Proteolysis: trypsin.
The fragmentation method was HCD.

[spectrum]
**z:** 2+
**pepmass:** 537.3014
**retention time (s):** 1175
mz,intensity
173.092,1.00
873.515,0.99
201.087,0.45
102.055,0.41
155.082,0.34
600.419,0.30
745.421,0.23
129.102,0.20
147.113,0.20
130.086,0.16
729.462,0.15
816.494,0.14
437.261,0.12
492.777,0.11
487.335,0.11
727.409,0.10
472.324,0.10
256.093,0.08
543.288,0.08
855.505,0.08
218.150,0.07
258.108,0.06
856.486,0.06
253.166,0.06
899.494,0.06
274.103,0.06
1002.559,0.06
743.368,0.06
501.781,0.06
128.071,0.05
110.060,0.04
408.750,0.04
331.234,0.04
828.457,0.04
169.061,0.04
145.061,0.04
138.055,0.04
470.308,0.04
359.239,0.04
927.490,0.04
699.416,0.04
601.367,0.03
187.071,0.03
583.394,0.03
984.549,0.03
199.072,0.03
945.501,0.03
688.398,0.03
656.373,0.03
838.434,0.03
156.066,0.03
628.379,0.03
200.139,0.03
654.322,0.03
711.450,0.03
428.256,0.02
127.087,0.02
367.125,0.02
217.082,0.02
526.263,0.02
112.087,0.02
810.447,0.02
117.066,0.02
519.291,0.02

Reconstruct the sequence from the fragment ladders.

Charge 2+ and m/z 537.3014 put the neutral mass of the precursor at 1072.588 Da.

Reading from the C-terminal end, the y series starts at water plus a proton (19.018):
y1 147.113: +128.095 = K
y2 218.150: +71.037 = A
y3 331.234: +113.084 = L/I
y4 487.335: +156.101 = R
y5 600.419: +113.084 = L/I
y6 729.462: +129.043 = E
y7 816.494: +87.032 = S
y8 873.515: +57.021 = G
y9 1002.559: +129.044 = E
Going from the last y ion to the whole peptide (MH+): 71.04 = A

b ladder from the N-terminus, baseline proton = 1.007:
b2 201.087: +200.080 = a gap that fits A + E (order open)
b3 258.108: +57.021 = G
b ion 743.368: +485.260 = a gap (residues unknown)
b ion 927.490: +184.122 = a gap that fits A + L/I (order open)
Remainder from the last b ion to MH+ minus water: 128.09 = K

The match is AEGSEIRLAK (calculated mass 1072.588 Da). Caveat: nothing in these steps tells L from I.

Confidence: very high
Ions assigned:
102.055	E immonium
112.087	R-NH3 immonium
117.066	int. GS-CO
129.102	y1-H2O
130.086	y1-NH3
145.061	int. GS
147.113	y1
169.061	int. EG-H2O
173.092	a2
187.071	int. EG
199.072	int. SE-H2O
200.139	y2-H2O
201.087	b2
217.082	int. SE
218.150	y2
256.093	int. EGS-H2O
258.108	b3
274.103	int. EGS
331.234	y3
408.750	y7++
428.256	y8-H2O++
437.261	y8++
470.308	y4-NH3
487.335	y4
492.777	y9-H2O++
501.781	y9++
583.394	y5-NH3
600.419	y5
711.450	y6-H2O
729.462	y6
743.368	b7
816.494	y7
838.434	b8-H2O
855.505	y8-H2O
856.486	y8-NH3
873.515	y8
899.494	a9
927.490	b9
984.549	y9-H2O
1002.559	y9